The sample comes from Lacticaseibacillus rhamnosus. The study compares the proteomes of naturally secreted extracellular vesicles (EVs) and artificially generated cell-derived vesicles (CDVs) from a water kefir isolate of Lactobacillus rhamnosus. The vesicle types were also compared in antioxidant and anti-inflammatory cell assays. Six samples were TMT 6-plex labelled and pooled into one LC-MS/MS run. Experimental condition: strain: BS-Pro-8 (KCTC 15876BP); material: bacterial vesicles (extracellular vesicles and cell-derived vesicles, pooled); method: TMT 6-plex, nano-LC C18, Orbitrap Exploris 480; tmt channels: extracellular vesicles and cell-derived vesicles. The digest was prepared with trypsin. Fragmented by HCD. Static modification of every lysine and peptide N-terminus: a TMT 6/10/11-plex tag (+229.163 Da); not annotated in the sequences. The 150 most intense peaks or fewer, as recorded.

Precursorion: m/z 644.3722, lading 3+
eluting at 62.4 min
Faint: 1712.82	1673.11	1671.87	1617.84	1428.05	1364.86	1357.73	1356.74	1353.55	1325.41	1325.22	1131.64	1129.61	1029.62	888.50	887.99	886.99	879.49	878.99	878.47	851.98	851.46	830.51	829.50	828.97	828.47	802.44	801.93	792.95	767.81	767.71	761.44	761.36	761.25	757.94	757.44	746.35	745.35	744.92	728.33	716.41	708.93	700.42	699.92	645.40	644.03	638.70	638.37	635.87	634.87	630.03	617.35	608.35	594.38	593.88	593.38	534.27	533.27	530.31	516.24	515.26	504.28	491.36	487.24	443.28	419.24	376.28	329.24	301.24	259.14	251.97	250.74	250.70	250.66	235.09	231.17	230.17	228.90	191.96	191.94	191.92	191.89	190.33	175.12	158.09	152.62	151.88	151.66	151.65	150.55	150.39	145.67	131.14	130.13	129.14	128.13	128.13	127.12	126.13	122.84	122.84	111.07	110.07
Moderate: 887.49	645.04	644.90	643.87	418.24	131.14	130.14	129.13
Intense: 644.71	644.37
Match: VNSSVIKPDN[Deamidated]AATR (confidence 0.99)
Modifications: deamidation on N10; Explained intensity: 70%; Backbone bonds with an ion: 12 of 13; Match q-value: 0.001; Protein match: Large ribosomal subunit protein uL30 (rpmD, J7MDT1); Protein positions: 31-44; Species: Lacticaseibacillus rhamnosus; Neutral mass: 1930.095 Da; Order not fixed by the main ion series: P8-D9
Identified fragments: tag reporter 126.13 | tag reporter 127.12 | tag reporter 128.13 | tag reporter 128.13 | tag reporter 129.13 | tag reporter 129.14 | tag reporter 130.13 | tag reporter 130.14 | tag reporter 131.14 | tag reporter 131.14 | y(1)-NH3 158.09 | y(1) 175.12 | cleaved tag 230.17 | cleaved tag M+1 231.17 | y(2)-NH3 259.14 | a(1) 301.24 | b(1) 329.24 | y(4) 418.24 | y(4) M+1 419.24 | b(2) 443.28 | y(5)-H2O 515.26 | y(5)-NH3 516.24 | b(3) 530.31 | y(5) 533.27 | y(5) M+1 534.27 | b(7)^2 593.88 | b(7)^2 M+1 594.38 | y(9)^2 608.35 | b(4) 617.35 | parent-H2O^3 638.37 | parent-H2O^3 M+1 638.70 | parent^3 644.37 | parent^3 M+1 644.71 | parent^3 M+2 645.04 | b(9)^2 699.92 | b(9)^2 M+1 700.42 | b(5) 716.41 | y(7)-NH3 728.33 | y(12)^2 744.92 | y(7) 745.35 | y(7) M+1 746.35 | b(10)^2 757.44 | b(10)^2 M+1 757.94 | b(11)^2 792.95 | y(13)^2 801.93 | y(13)^2 M+1 802.44 | b(12)^2 828.47 | b(12)^2 M+1 828.97 | b(6) 829.50 | b(6) M+1 830.51 | b(13)^2 878.99 | b(13)^2 M+1 879.49